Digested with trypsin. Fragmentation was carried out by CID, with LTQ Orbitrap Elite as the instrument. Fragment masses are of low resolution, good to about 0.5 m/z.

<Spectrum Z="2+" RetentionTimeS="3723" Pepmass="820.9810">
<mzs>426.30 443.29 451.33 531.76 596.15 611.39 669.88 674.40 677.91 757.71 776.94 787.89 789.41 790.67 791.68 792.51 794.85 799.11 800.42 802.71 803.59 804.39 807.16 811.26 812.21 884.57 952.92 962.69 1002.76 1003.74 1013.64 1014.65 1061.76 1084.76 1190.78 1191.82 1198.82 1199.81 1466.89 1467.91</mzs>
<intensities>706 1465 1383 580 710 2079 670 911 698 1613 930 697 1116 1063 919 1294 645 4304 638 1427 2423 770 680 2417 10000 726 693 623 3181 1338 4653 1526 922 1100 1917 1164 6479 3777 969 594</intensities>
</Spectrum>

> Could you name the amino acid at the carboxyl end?
Arginine (R).

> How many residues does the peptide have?
Residues: 15.

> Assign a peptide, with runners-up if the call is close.
GATGRPVPLLVEYLR (confidence 99%)

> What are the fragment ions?
426.30 = b5-NH3, 443.29 = b5, 451.33 = y3, 596.15 = b12++, 611.39 = a7, 792.51 = y6, 812.21 = p-H2O++, 962.69 = b10, 1002.76 = y8, 1003.74 = y8 M+1, 1061.76 = b11, 1084.76 = y9-NH3, 1190.78 = b12, 1191.82 = b12 M+1, 1198.82 = y10, 1199.81 = y10 M+1, 1466.89 = b14, 1467.91 = b14 M+1

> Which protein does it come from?
Probable cytosol aminopeptidase (pepA, A0A1E7YQ04), residues 479 to 493.

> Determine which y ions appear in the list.
y3, y6, y8 and y10.

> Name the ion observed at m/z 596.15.
m/z 596.15, ion b12++, the first 12 residues (GATGRPVPLLVE), charge 2+.